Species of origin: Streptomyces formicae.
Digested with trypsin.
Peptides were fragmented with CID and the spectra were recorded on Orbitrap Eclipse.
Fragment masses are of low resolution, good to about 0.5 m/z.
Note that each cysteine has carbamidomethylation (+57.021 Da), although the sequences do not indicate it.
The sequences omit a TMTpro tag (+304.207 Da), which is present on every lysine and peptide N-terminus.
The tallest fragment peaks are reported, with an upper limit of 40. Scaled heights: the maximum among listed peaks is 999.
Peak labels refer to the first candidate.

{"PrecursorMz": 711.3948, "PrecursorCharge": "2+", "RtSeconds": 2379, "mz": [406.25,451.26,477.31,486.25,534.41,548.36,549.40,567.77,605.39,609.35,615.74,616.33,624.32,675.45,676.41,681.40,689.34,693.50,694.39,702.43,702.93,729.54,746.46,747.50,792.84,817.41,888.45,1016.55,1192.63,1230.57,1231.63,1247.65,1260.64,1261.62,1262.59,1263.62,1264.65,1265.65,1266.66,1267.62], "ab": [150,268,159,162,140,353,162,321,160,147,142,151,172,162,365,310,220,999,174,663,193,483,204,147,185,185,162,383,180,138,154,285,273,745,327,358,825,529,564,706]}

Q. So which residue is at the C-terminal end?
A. The residue is arginine (R).

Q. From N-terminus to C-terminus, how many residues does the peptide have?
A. Peptide length = 10 residues.

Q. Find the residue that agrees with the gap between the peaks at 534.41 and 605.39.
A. The two peaks differ by 70.98; this matches alanine (A), residue mass 71.04.

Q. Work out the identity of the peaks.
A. 451.26 = y3 +YLR; 609.35 = y5 +SA; 746.46 = y6 +H; 817.41 = y7 +A; 888.45 = y8 +A; 1016.55 = y9 +Q; 406.25 = b1 +T; 534.41 = b2 +Q; 605.39 = b3 +A; 676.41 = b4 +A; 486.25 = b7^2+ +HSA; 567.77 = b8^2+ +Y; 1247.65 = b9 +L; 624.32 = b9^2+; 1230.57 = b9-NH3; 702.43 = precursor-H2O^2+

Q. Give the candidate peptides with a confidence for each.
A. TQAAHSAYLR - 0.99

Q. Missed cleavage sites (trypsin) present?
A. None.

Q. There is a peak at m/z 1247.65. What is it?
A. For m/z 1247.65, the assignment is b9: the first 9 residues (TQAAHSAYL), charge 1+.

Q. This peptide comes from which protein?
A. Tricorn protease homolog (KY5_2665c, A0A291Q885), residues 2 to 11.